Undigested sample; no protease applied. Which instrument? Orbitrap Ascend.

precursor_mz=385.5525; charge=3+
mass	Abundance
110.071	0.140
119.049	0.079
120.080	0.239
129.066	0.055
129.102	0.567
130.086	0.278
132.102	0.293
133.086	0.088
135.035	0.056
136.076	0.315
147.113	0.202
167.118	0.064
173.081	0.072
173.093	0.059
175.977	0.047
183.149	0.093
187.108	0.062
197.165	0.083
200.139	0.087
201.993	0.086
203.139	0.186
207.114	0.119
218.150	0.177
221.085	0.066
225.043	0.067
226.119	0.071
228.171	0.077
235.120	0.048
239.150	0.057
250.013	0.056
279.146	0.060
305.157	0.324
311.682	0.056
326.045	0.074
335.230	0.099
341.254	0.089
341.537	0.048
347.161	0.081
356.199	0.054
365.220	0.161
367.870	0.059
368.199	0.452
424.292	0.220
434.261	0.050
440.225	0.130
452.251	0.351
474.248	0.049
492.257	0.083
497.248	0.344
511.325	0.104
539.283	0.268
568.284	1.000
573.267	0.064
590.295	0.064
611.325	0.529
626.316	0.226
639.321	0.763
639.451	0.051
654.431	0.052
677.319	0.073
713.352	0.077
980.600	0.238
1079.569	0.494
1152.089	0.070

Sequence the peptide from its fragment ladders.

The neutral mass calculated from the precursor m/z 385.5525 and charge 3+ is 1153.636 Da.

For the y series, read from the C-terminus and start from water plus a proton (19.018):
y1 147.113: +128.095 = K
y2 218.150: +71.037 = A
y3 365.220: +147.070 = F
y4 452.251: +87.031 = S
y5 539.283: +87.032 = S
y6 626.316: +87.033 = S
y7 713.352: +87.036 = S
Intact peptide (MH+) less the final y ion: 441.29 = a gap of unknown composition

b series, N-terminal end first, starting from the mass of a proton (1.007):
b2 228.171: +227.164 = a gap that fits K + V (order open)
b3 341.254: +113.083 = L/I

b 341.254 plus y 713.352 differs from the neutral mass plus two protons by 101.04 = T

The steps fix [gap 227.164]LTSSSSFAK, where a mass stands for residues that they leave open. L = Leu or Ile.

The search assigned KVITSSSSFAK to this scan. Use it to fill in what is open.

The gap of 227.164 is KV, calculated 227.163.
Whole peptide: calculated 1153.634 Da, measured 1153.636.

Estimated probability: 0.99
What each peak is: 129.102: y1-H2O, 452.251: y4, 130.086: y1-NH3, 539.283: y5, 120.080: immonium F, 626.316: y6, 424.292: b4-H2O, 147.113: y1, 218.150: y2, 365.220: y3, 511.325: b5-H2O, 341.254: b3, 200.139: y2-H2O, 228.171: b2, 713.352: y7